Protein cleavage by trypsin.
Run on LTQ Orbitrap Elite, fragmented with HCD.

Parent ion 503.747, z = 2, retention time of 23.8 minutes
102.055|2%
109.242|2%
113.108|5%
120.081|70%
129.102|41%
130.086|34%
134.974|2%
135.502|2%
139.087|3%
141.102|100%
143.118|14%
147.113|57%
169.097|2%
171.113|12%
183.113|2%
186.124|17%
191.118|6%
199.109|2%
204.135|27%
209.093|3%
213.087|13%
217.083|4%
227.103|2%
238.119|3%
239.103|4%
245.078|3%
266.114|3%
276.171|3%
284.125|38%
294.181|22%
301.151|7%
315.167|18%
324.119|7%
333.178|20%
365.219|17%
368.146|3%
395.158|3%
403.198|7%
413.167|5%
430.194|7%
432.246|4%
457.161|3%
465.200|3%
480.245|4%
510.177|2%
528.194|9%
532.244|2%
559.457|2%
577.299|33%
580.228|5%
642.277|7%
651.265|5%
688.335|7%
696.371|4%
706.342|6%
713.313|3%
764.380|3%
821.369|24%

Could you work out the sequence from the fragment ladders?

Precursor (2+) at m/z 503.747: neutral mass 1005.479 Da.

y series (read from the C-terminus; start 19.018, water plus a proton):
y1 147.113: +128.095 = K
y2 294.181: +147.068 = F
y3 365.219: +71.038 = A
y4 480.245: +115.026 = D
y5 577.299: +97.054 = P
y6 706.342: +129.043 = E
y7 821.369: +115.027 = D
From: last y ion; to: whole peptide (MH+); difference: 185.12 = K with the terminal +57.02

With a proton (1.007) as the starting point, the b ladder from the N-terminus reads:
b1 186.124: +185.117 = K with the terminal +57.02
b2 301.151: +115.027 = D
b3 430.194: +129.043 = E
b5 642.277: +212.083 = maybe D + P; order not shown
b6 713.313: +71.036 = A
Step from the final b ion to the whole peptide (MH+ - H2O): 275.16 = maybe F + K; order not shown

Calculated mass 1005.477 Da; matched peptide [+57.0215]-KDEPDAFK.

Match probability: 0.85
Peaks accounted for: 120.081 is imm F | 147.113 is y1 | 129.102 is y1-H2O | 284.125 is b2-NH3 | 130.086 is y1-NH3 | 577.299 is y5 | 821.369 is y7 | 294.181 is y2 | 365.219 is y3 | 186.124 is b1 | 213.087 is int PD | 301.151 is b2 | 430.194 is b3 | 688.335 is y6-H2O | 642.277 is b5 | 706.342 is y6 | 413.167 is b3-NH3 | 217.083 is int DE-CO | 480.245 is y4 | 276.171 is y2-H2O | 209.093 is int EP-H2O | 457.161 is int DEPD | 713.313 is b6 | 245.078 is int DE | 102.055 is imm E | 227.103 is int EP | 199.109 is int EP-CO